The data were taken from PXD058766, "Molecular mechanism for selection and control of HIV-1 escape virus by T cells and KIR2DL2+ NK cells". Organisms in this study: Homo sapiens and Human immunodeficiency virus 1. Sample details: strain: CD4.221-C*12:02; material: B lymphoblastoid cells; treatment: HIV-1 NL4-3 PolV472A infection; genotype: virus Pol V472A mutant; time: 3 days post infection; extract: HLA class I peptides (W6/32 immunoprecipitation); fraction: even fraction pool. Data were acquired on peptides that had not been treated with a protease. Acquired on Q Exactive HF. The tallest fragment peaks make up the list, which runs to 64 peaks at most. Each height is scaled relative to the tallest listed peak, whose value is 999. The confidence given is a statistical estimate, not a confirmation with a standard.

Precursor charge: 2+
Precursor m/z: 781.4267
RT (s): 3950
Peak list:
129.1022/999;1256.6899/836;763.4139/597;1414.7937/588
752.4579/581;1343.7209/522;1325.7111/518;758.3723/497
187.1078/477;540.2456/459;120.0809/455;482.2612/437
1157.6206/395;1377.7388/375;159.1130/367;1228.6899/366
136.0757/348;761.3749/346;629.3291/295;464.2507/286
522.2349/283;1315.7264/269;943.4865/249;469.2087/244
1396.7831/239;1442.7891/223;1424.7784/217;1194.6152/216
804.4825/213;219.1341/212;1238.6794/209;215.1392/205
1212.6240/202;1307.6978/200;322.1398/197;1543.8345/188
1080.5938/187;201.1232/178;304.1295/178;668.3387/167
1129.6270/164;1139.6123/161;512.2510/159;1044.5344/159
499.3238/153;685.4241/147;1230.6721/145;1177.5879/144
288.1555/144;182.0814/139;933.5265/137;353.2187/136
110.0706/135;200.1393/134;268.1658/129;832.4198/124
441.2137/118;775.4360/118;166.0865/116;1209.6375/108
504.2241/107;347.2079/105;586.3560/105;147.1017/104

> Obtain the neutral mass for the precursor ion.
Neutral mass = 2 × (m/z − 1.00728) = 1560.839 Da.

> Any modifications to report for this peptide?
Yes, report cyclisation to pyroglutamate on the N-terminus.

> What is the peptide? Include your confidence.
* [-17.0265]-QLKEFEGKTLVSVT (0.99)

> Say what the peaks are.
120.0809 imm(F) | 201.1232 y(2)-H2O | 219.1341 y(2) | 288.1555 y(3)-H2O | 353.2187 b(3) | 464.2507 b(4)-H2O | 482.2612 b(4) | 629.3291 b(5) | 758.3723 b(6) | 804.4825 y(8) | 933.5265 y(9) | 943.4865 b(8) | 1044.5344 b(9) | 1080.5938 y(10) | 1129.6270 a(10) | 1139.6123 b(10)-H2O | 1157.6206 b(10) | 1209.6375 y(11) | 1228.6899 a(11) | 1238.6794 b(11)-H2O | 1256.6899 b(11) | 1315.7264 a(12) | 1325.7111 b(12)-H2O | 1343.7209 b(12) | 1414.7937 a(13) | 1424.7784 b(13)-H2O | 1442.7891 b(13)

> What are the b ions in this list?
b3, b4, b5, b6, b8, b9, b10, b11, b12 and b13.

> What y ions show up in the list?
y2, y8, y9, y10 and y11.

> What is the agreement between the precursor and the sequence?
That is an error of -0.7 ppm, since the calculated m/z is 781.4272.

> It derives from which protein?
Putative heat shock protein HSP 90-alpha A4 (HSP90AA4P, Q58FG1, Homo sapiens), residues 240 to 253; it is shared, with other genes numbering 1.